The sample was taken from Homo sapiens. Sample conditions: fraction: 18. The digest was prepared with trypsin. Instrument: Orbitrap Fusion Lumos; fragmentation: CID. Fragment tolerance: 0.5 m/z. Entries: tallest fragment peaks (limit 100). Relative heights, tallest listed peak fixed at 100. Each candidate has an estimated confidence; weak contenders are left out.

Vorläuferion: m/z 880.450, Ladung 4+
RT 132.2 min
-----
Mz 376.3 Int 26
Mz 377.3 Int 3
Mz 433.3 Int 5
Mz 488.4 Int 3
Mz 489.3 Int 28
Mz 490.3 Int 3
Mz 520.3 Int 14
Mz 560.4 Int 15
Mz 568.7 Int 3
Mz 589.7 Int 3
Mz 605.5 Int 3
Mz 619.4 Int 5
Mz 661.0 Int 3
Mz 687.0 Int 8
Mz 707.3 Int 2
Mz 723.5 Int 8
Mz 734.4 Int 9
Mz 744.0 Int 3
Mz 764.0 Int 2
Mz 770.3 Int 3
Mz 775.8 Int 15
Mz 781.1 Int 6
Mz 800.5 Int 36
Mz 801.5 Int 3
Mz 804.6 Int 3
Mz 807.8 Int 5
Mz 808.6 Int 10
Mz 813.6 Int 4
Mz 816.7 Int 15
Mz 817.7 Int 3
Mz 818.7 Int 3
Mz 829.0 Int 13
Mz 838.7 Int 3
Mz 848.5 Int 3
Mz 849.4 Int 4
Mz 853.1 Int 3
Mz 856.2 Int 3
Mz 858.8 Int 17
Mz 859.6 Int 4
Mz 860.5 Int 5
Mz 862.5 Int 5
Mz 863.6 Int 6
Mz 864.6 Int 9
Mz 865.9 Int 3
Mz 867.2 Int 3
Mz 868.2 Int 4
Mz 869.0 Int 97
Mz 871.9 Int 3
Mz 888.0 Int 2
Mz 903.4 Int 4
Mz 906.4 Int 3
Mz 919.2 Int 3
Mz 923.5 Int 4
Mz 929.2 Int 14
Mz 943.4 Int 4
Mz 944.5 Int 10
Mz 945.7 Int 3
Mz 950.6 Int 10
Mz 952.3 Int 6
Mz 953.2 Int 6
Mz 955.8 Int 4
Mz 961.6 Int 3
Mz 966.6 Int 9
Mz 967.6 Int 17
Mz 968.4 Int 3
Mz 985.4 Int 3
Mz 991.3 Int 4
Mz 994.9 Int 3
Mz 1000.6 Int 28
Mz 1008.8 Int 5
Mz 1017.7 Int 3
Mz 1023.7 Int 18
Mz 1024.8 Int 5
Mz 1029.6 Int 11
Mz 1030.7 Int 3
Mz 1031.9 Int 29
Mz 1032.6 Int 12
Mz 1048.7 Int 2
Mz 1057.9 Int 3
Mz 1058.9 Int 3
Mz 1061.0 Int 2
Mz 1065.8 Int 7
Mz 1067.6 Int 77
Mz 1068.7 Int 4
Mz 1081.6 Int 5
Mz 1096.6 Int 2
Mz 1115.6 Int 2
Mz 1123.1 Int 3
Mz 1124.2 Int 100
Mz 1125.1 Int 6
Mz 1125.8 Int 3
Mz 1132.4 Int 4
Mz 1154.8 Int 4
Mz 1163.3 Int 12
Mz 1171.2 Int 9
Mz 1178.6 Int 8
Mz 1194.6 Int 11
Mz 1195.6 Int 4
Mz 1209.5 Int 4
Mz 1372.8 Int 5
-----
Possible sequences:
1. [TMT6plex]-LMSSNSTDLPLNIEC[Carbamidomethyl]FM[Oxidation]NDK[TMT6plex]DVSGK[TMT6plex]	highly likely, 85%
2. [TMT6plex]-LM[Oxidation]SSNSTDLPLNIEC[Carbamidomethyl]FMNDK[TMT6plex]DVSGK[TMT6plex]	less likely, 5%
The peaks do not settle the modification site.
Modified residues: a TMT 6/10/11-plex tag on the N-terminus, carbamidomethylation on C15, oxidation on M17, a TMT 6/10/11-plex tag on K20 and a TMT 6/10/11-plex tag on K25
Molecular formula: C141[13C]12H251N34[15N]3O50S3
Theoretical neutral mass: 3517.7711 Da
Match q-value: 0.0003
Protein: Heat shock protein 105 kDa (HSPH1, Q92598)
Location: 276-300
Ion assignments (best match): {"376.3": "y1", "377.3": "y1 iso1", "433.3": "y2", "520.3": "y3", "619.4": "y4", "734.4": "y5", "808.6": "b13++", "849.4": "b6", "950.6": "b7", "1171.2": "y16++", "1178.6": "b9"}